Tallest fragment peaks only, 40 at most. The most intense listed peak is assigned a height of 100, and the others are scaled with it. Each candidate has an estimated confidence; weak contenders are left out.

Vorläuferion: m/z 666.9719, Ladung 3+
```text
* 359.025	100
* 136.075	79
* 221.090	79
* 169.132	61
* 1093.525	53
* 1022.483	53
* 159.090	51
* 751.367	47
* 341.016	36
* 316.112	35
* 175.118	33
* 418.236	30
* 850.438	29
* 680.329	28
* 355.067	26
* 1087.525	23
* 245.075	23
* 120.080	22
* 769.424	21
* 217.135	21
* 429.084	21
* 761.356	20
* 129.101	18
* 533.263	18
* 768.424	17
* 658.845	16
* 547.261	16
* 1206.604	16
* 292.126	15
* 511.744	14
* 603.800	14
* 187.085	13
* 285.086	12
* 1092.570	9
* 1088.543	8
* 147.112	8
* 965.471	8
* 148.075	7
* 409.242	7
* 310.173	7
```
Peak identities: 175.12 = y1 | 418.24 = y3 | 533.26 = y4 | 680.33 = y5 | 751.37 = y6 | 850.44 = y7 | 965.47 = y8 | 1022.48 = y9 | 511.74 = y9 2+ | 1093.53 = y10 | 547.26 = y10 2+ | 1206.60 = y11 | 603.80 = y11 2+ | 761.36 = y14 2+ | 221.09 = b2 | 292.13 = b3 | 245.08 = internal DE | 316.11 = internal DEA | 120.08 = imm. F | 136.08 = imm. Y | 159.09 = imm. W
Likeliest peptide: YGAWDEALAGDVAFDKDR (prob. 99%)
PTMs: none
Calculated monoisotopic mass: 1997.9119 Da
Backbone bonds with an ion: 13 of 17
From protein: Zinc finger protein 516 (ZNF516, Q92618)
Location: 436-453
Taxon: Homo sapiens

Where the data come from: The material is from Homo sapiens. Proteins were proteolysed with trypsin. The method of fragmentation was HCD.